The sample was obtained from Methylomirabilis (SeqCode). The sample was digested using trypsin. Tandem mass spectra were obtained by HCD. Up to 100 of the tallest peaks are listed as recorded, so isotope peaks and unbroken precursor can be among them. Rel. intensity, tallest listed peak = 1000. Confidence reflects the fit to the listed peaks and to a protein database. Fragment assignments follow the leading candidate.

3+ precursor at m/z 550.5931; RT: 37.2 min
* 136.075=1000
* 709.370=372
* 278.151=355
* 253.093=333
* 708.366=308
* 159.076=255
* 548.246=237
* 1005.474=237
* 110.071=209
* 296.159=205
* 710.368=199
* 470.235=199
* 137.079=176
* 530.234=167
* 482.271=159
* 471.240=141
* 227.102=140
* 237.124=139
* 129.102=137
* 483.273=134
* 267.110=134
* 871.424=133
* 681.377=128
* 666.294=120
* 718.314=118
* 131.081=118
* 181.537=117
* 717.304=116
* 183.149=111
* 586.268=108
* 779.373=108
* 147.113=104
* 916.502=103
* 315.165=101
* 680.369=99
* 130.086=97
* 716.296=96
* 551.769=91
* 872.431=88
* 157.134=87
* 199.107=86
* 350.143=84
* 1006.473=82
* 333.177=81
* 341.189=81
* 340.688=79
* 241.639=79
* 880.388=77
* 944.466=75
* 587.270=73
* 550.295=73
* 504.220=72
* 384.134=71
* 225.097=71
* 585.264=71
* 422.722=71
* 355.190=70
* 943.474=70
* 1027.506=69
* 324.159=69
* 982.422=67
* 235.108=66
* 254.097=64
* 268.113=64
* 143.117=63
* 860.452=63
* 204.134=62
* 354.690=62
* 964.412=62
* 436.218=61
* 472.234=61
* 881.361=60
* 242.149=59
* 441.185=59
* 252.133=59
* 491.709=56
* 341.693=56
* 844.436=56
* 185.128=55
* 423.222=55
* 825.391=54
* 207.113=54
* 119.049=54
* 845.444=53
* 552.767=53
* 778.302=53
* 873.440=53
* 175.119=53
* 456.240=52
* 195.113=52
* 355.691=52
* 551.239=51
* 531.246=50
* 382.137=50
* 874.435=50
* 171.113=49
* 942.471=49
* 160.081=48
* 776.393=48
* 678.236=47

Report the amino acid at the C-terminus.
K, lysine.

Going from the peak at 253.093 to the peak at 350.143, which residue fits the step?
The difference is 97.050, which corresponds to proline (P), residue mass 97.053.

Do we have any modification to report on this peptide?
Modifications to report: none.

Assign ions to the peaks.
y1 +K 147.113, y2 +M 278.151, y6 666.294, y7 +L 779.373, y9 +PE 1005.474, b2 +HD 253.093, b3 +P 350.143, b5 +PT 548.246, y1-H2O 129.102, y1-NH3 130.086, b5-H2O 530.234, a2 225.097, precursor(2+) 825.391, int PPT 296.159, imm(H) 110.071, b2 M+1 254.097, y9 M+1 1006.473

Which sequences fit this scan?
HDPPTPPELGMAEMK
Reliability: 99%

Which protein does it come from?
Nitrite reductase (MELA_00586, A0A564ZFX2, Candidatus Methylomirabilis), residues 115 to 129.

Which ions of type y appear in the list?
y1, y2, y6, y7 and y9.